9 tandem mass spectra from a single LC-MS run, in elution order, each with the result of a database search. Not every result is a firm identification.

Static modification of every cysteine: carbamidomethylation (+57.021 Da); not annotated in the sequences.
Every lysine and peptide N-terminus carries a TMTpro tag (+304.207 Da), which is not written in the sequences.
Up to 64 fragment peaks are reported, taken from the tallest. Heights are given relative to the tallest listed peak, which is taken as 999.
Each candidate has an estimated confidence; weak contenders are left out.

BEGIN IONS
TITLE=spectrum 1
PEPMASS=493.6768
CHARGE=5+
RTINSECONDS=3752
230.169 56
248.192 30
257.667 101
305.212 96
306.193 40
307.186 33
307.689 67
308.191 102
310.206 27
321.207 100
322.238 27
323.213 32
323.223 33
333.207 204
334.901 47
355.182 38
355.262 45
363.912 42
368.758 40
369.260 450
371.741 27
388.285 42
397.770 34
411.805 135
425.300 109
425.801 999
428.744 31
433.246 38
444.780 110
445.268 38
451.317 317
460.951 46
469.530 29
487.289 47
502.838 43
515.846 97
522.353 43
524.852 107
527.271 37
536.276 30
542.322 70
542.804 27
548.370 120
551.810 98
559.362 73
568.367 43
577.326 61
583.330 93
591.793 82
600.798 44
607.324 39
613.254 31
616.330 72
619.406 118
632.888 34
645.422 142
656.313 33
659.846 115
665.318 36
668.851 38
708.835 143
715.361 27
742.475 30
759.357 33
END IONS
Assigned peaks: y1 (451.32), y2 (522.35), y3 (619.41), y3(2+) (310.21), y6(2+) (536.28), y7(2+) (600.80), y8(2+) (665.32), y9(2+) (708.84), y10(2+) (759.36), b1(2+) (369.26), b2(2+) (425.80), b4(2+) (524.85), b5(2+) (568.37), b6(2+) (632.89), y6-98(2+) (487.29), y6-18(2+) (527.27), y7-98(2+) (551.81), y7-18(2+) (591.79), y8-98(2+) (616.33), y8-18(2+) (656.31), y9-98(2+) (659.85), b4-18(2+) (515.85), b5-18(2+) (559.36), cleaved tag (305.21)
Shortlist:
#1 KLPTSEEERS(+79.97)PAK | fairly confident, 95%

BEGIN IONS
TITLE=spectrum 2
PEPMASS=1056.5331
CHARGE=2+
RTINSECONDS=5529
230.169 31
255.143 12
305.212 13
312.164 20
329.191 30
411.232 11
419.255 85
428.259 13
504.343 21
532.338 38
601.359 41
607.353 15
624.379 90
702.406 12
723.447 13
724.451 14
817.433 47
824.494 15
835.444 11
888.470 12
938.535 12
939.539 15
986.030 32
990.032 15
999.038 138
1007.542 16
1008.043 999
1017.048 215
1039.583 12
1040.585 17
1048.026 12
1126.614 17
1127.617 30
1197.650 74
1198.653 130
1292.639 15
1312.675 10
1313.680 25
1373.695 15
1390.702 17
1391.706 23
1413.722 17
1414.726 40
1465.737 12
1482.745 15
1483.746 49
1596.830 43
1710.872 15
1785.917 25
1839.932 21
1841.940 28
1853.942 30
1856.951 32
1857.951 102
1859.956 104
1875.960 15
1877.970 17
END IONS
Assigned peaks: y3 (329.19), y4 (428.26), y6 (624.38), y7 (723.45), y8 (824.49), y9 (938.54), y10 (1039.58), y11 (1126.61), y12 (1197.65), y13 (1312.68), y14 (1413.72), b1 (419.26), b2 (532.34), y2-17 (255.14), y3-17 (312.16), y4-17 (411.23), y6-17 (607.35), y15-98 (1482.75), b3-98 (601.36), b4-98 (702.41), b5-98 (817.43), b6-98 (888.47), b11-98 (1390.70), a2 (504.34), precursor-98(2+) (1007.54), cleaved tag (305.21), b11-98 13C (1391.71)
Shortlist:
#1 NLS(+79.97)TDASTNTVPVVGPR | confident, 98%

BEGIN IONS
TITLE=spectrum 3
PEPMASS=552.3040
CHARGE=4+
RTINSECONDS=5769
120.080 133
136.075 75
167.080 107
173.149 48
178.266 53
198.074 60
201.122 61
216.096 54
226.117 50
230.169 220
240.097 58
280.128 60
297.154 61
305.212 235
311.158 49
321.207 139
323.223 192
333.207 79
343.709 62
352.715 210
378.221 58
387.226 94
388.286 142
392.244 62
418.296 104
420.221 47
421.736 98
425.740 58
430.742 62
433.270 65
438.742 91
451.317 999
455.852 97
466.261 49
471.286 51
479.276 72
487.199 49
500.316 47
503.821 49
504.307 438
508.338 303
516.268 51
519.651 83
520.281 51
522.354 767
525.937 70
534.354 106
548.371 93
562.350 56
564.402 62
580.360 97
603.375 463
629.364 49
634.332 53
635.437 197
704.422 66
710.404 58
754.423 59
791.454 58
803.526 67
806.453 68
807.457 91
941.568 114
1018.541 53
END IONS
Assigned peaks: y1 (451.32), y2 (522.35), y3 (635.44), y5 (803.53), b2 (433.27), b3 (504.31), b4 (603.38), b5 (704.42), b6 (791.45), b9-98 (1018.54), VT internal (201.12), cleaved tag (305.21)
Shortlist:
#1 AGAVTSS(+79.97)ASLSSPALAK | tentative, 50%
#2 AGAVTS(+79.97)SASLSSPALAK | doubtful, 35%
#3 AGAVTSSASLSS(+79.97)PALAK | doubtful, 5%

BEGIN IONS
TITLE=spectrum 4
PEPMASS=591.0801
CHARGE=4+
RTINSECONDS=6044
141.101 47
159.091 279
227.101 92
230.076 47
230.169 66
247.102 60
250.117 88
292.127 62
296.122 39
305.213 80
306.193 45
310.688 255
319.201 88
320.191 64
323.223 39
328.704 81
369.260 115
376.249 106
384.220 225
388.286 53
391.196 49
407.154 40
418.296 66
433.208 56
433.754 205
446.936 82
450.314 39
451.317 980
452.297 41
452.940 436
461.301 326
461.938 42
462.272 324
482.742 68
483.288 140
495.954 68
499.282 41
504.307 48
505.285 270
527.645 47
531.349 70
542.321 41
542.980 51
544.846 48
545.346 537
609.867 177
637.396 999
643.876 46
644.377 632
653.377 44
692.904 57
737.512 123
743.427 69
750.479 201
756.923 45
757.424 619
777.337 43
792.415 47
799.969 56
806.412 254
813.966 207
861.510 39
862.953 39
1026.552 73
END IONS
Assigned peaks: y1 (451.32), y2 (637.40), y2(2+) (319.20), y3 (750.48), b1 (737.51), b1(2+) (369.26), b3(2+) (461.30), b5(2+) (545.35), b6(2+) (609.87), b9(2+) (806.41), b10(2+) (862.95), y2-17(2+) (310.69), y4-18 (861.51), b3-18(2+) (452.30), b7-98(2+) (644.38), b8-98(2+) (692.90), b9-98(2+) (757.42), b10-98(2+) (813.97), PE internal (227.10), imm(W) (159.09), cleaved tag (305.21)
Shortlist:
#1 KPSPAES(+79.97)PELWK | confident, 99%

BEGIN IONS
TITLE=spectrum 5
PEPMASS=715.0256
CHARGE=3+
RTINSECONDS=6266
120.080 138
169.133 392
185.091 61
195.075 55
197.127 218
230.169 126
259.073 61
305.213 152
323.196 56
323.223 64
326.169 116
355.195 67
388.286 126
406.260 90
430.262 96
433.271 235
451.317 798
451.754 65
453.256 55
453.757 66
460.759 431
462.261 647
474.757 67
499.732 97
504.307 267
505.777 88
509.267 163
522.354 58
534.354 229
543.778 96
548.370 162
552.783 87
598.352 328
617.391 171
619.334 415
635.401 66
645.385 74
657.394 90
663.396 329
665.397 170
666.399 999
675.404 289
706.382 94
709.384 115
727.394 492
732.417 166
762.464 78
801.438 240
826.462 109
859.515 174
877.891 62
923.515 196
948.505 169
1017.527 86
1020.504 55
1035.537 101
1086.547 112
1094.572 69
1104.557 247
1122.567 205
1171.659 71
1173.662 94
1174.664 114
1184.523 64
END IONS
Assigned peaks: y1 (451.32), y2 (598.35), y3 (727.39), y4 (826.46), y5 (923.52), y5(2+) (462.26), y6(2+) (505.78), b1 (433.27), b2 (504.31), b3 (619.33), b4 (732.42), y2-64 (534.35), y3-64 (663.40), y3-18 (709.38), y3-18(2+) (355.20), y4-64 (762.46), y5-64 (859.52), y5-64(2+) (430.26), y5-18(2+) (453.26), b5-98 (801.44), b6-98 (948.51), b7-98 (1035.54), b8-98 (1122.57), PV-28 internal (169.13), SP internal (185.09), PV internal (197.13), PVE internal (326.17), imm(F) (120.08), cleaved tag (305.21)
Shortlist:
#1 QADLS(+79.97)FSSPVEM(+15.99)K | confident, 98%

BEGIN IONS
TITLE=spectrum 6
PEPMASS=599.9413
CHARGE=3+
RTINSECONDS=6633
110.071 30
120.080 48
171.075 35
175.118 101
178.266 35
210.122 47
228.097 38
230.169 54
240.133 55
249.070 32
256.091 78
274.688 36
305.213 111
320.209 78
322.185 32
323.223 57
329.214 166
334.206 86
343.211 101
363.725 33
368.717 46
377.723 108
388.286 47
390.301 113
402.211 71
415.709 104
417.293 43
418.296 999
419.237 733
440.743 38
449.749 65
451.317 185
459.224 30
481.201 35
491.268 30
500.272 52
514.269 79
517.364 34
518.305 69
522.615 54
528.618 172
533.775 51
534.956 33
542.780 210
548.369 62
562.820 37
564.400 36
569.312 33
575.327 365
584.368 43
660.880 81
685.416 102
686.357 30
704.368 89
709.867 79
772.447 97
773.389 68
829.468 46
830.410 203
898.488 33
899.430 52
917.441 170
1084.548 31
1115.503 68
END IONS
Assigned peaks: y1 (175.12), y2 (322.19), y3 (419.24), y3(2+) (210.12), y4 (518.31), y5 (575.33), y6 (704.37), b1 (418.30), y3-17 (402.21), y6-18 (686.36), y7-98 (773.39), y8-98 (830.41), y8-98(2+) (415.71), y9-98 (917.44), y9-98(2+) (459.22), b3-98 (584.37), b4-98 (685.42), b5-98 (772.45), b6-98 (829.47), a1 (390.30), imm(F) (120.08), cleaved tag (305.21)
Shortlist:
#1 LPS(+79.97)TSGS(+79.97)EGVPFR | fairly confident, 85%
#2 LPST(+79.97)SGS(+79.97)EGVPFR | doubtful, 15%

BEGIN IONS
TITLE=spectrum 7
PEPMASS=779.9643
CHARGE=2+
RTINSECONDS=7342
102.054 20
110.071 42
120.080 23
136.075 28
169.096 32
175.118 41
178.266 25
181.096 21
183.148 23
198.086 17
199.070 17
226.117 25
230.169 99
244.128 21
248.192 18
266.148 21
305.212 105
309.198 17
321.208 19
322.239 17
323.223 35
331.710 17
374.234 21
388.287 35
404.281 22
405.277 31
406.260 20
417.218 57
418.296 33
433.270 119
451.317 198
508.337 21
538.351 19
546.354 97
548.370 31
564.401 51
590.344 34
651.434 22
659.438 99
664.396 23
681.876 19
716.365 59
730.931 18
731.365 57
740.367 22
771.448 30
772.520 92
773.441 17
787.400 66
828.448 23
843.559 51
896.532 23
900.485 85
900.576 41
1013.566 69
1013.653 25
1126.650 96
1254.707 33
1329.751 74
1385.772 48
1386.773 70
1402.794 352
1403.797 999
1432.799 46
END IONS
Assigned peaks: y1 (175.12), y4 (417.22), y7 (716.37), y8 (787.40), y9 (900.49), y10 (1013.57), y11 (1126.65), b1 (433.27), b2 (546.35), b3 (659.44), b4 (772.52), b5 (843.56), b6 (900.58), b7 (1013.65), a1 (405.28), precursor-17(2+) (771.45), cleaved tag (305.21)
Shortlist:
#1 QLLLAGLQ(+0.98)NAGR | confident, 98%

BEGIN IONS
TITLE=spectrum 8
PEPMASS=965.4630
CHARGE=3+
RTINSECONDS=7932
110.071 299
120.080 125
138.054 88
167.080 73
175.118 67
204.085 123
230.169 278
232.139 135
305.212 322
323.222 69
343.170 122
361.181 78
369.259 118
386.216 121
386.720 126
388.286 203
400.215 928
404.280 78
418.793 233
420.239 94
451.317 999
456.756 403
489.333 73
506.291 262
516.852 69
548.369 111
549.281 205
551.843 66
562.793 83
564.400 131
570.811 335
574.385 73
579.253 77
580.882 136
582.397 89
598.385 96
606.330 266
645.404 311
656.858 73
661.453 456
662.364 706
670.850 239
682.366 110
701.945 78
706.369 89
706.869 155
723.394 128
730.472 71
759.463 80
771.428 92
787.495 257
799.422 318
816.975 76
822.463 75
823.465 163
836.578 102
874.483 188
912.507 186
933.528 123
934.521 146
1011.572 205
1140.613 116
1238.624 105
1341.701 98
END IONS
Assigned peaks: none made
Shortlist: no confident match

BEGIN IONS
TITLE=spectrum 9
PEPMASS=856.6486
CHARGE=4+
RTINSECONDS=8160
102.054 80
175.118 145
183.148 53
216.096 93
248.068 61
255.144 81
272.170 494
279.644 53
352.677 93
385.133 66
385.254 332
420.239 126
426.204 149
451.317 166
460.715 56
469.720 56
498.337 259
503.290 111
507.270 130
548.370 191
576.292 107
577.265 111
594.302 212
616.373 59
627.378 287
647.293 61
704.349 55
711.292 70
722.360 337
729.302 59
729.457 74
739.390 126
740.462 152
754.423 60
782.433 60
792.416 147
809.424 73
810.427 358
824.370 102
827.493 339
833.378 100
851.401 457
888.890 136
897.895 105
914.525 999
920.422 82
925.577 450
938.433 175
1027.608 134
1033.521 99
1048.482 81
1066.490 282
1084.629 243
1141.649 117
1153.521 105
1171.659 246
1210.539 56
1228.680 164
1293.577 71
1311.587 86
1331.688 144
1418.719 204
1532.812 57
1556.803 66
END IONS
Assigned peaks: y1 (175.12), y2 (272.17), y3 (385.25), y4 (498.34), y5 (627.38), y6 (740.46), y7 (827.49), y8 (914.53), y9 (1027.61), y10 (1084.63), y11 (1171.66), y12 (1331.69), y13 (1418.72), b1 (420.24), b2 (507.27), b3 (594.30), b4 (722.36), b5 (851.40), b6 (938.43), b7 (1066.49), b8 (1153.52), b9 (1210.54), y2-17 (255.14), b3-18 (576.29), b4-18 (704.35), b6-18 (920.42), b7-18 (1048.48), b10-98 (1293.58), SQ internal (216.10), SC internal (248.07), imm(E) (102.05)
Shortlist:
#1 DSSQESQSGT(+79.97)VSDAELSCSGISSLEILPR | leaning, 65%
#2 DSSQESQSGTVS(+79.97)DAELSCSGISSLEILPR | doubtful, 35%

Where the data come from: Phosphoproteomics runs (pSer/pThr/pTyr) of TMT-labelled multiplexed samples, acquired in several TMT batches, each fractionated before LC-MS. Sample details: fraction: 6. Enzymatic digestion was performed using trypsin. Fragmentation was done with HCD.